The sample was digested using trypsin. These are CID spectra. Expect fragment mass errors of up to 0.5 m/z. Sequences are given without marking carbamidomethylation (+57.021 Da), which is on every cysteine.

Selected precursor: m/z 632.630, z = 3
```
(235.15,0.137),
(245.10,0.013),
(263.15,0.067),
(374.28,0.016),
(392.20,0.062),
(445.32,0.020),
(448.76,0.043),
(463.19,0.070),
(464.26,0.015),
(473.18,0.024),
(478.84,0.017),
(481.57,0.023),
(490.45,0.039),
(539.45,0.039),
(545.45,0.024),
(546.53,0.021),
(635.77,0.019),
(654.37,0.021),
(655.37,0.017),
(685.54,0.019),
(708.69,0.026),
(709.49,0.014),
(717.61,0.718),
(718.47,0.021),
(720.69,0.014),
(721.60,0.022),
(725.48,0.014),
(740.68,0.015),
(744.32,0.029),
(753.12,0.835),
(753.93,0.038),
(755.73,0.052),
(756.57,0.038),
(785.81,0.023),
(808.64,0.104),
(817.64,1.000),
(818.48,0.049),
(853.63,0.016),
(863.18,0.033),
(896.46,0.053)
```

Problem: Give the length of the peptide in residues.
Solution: 16 residues in total.

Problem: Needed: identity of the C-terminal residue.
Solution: R, that is, arginine.

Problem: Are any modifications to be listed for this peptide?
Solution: Yes - oxidation on M8.

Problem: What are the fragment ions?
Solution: y5 = 654.37, y8 +GNA = 896.46, y8^2 = 448.76, y12^2 = 717.61, y13^2 +A = 753.12, y14^2 +E = 817.64, b2 +DF = 263.15, b3 +E = 392.20, b4 +A = 463.19, y14-18^2 = 808.64, a2 = 235.15, b4 13C = 464.26

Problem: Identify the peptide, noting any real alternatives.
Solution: DFEAYNLM[Oxidation]GNAHTLQR 99%

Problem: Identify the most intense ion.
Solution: m/z 817.64 is identified as y14^2, representing the last 14 residues (EAYNLMGNAHTLQR), charge 2+.

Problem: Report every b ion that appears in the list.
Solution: b2, b3 and b4.

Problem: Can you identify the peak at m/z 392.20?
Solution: At m/z 392.20 the ion is b3, which denotes the first 3 residues (DFE), charge 1+.